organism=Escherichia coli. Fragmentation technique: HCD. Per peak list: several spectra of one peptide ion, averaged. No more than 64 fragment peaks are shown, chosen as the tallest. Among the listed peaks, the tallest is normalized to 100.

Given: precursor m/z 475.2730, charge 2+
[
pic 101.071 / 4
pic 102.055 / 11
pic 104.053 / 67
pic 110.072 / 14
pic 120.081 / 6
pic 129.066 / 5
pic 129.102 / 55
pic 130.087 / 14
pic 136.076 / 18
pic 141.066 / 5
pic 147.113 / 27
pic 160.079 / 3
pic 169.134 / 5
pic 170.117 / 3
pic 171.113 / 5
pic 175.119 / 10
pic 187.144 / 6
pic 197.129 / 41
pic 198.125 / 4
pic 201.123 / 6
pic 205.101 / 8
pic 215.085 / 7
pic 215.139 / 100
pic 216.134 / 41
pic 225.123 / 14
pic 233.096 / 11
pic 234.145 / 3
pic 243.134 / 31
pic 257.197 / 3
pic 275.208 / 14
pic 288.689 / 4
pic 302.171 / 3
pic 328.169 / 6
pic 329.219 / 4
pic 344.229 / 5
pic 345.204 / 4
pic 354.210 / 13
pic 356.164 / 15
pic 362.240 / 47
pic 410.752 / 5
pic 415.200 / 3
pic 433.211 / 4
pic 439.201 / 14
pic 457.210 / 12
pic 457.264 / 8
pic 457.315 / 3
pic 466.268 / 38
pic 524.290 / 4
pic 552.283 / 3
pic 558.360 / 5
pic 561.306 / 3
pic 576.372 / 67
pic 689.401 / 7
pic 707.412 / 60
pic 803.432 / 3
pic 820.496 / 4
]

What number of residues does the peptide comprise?
Peptide length = 8 residues.

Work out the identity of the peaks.
y1 +K (147.113); y2 +K (275.208); y3 +S (362.240); y5 +TI (576.372); y5^2 (288.689); y6 +M (707.412); y6^2 (354.210); y7 +L (820.496); y7^2 (410.752); b2 +EL (243.134); b7 (803.432); y1-18 (129.102); y1-17 (130.087); y2-18 (257.197); y3-18 (344.229); y4-18 (457.315); y5-18 (558.360); y6-18 (689.401); b2-18 (225.123); b3-18 (356.164); b4-18 (457.210); a1 (102.055); a2 (215.139); parent-18^2 (466.268); int SK-18 (198.125); int IS (201.123); int MT-28 (205.101); int MT-18 (215.085); int SK (216.134); int MT (233.096); int TIS (302.171); int ISK (329.219); int MTIS (433.211); immonium M (104.053)

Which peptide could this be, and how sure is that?
ELMTISKK
Assignment confidence: 0.99

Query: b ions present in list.
b2 and b7.

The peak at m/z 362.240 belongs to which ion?
That peak, m/z 362.240, is y3: the last 3 residues (SKK), charge 1+.